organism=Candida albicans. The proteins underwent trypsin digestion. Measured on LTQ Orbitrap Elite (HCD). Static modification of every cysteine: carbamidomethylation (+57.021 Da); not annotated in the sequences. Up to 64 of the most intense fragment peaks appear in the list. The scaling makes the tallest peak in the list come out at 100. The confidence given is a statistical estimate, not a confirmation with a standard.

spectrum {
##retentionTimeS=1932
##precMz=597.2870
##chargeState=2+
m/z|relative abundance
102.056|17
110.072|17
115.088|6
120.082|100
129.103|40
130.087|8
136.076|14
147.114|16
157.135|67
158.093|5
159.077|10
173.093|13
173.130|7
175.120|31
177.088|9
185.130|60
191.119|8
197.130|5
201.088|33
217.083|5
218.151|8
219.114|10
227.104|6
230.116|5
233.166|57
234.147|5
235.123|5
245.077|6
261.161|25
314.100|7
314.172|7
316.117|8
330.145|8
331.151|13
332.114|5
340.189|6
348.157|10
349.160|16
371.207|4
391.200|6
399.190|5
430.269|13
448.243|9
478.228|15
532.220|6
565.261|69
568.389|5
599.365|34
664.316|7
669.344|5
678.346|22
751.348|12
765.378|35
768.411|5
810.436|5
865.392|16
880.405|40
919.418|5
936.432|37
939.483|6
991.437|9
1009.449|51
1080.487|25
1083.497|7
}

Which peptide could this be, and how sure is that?
LAEDSISSSER
Est. probability: 0.99

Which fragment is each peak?
102.056 is imm E | 157.135 is a_2 | 158.093 is y_1-NH3 | 175.120 is y_1 | 185.130 is b_2 | 314.172 is b_3 | 316.117 is internal-AED | 391.200 is y_3 | 478.228 is y_4 | 565.261 is y_5 | 678.346 is y_6 | 765.378 is y_7 | 880.405 is y_8 | 991.437 is y_9-H2O | 1009.449 is y_9 | 1080.487 is y_10

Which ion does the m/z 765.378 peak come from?
The ion at m/z 765.378 is y_7, corresponding to the last 7 residues (SISSSER), charge 1+.

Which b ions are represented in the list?
b2 and b3.

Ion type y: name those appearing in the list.
y1, y3, y4, y5, y6, y7, y8, y9 and y10.